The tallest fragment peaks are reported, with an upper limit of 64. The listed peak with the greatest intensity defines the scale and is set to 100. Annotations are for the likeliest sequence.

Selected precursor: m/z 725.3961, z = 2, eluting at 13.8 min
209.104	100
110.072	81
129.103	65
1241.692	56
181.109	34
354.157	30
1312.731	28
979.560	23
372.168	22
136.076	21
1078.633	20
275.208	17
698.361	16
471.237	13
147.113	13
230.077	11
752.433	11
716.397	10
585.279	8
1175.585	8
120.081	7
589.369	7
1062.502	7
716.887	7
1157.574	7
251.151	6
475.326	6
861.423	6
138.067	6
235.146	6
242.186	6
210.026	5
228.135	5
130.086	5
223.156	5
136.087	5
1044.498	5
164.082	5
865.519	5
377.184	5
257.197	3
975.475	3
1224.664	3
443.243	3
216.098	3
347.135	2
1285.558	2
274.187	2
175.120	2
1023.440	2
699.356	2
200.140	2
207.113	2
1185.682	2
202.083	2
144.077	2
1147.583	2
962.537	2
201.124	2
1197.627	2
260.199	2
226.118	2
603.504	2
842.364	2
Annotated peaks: {"147.113": "y1 +K", "275.208": "y2 +K", "475.326": "y4 +SL", "589.369": "y5 +N", "752.433": "y6 +Y", "865.519": "y7 +I", "979.560": "y8 +N", "1078.633": "y9 +V", "1241.692": "y10 +Y", "1312.731": "y11 +A", "209.104": "b2 +HA", "372.168": "b3 +Y", "471.237": "b4 +V", "585.279": "b5 +N", "698.361": "b6 +I", "861.423": "b7 +Y", "975.475": "b8 +N", "1062.502": "b9 +S", "1175.585": "b10 +L", "129.103": "y1-H2O", "130.086": "y1-NH3", "257.197": "y2-H2O", "962.537": "y8-NH3", "1224.664": "y10-NH3", "354.157": "b3-H2O", "1044.498": "b9-H2O", "1157.574": "b10-H2O", "181.109": "a2", "443.243": "a4", "716.397": "precursor-H2O^2+", "716.887": "precursor-NH3^2+", "200.140": "internal NI-CO", "201.124": "internal SL", "202.083": "internal NS", "228.135": "internal NI", "242.186": "internal LK", "377.184": "internal YVN", "110.072": "immonium H", "136.076": "immonium Y"}
Best candidate: HAYVNIYNSLKK
Confidence in the match: near certain, 99%
Error: +0.0 ppm
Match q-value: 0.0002
Organism: Plasmodium falciparum
Precursor neutral mass: 1448.778 Da
Residues the ladder does not order: none

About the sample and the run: Source species: Plasmodium falciparum 3D7. The sample: strain: 3D7; material: gametocytes; extract: acid-extracted histones, in-gel digest. The proteins had been digested by trypsin. The mass spectrometer used for acquisition was Q Exactive Plus.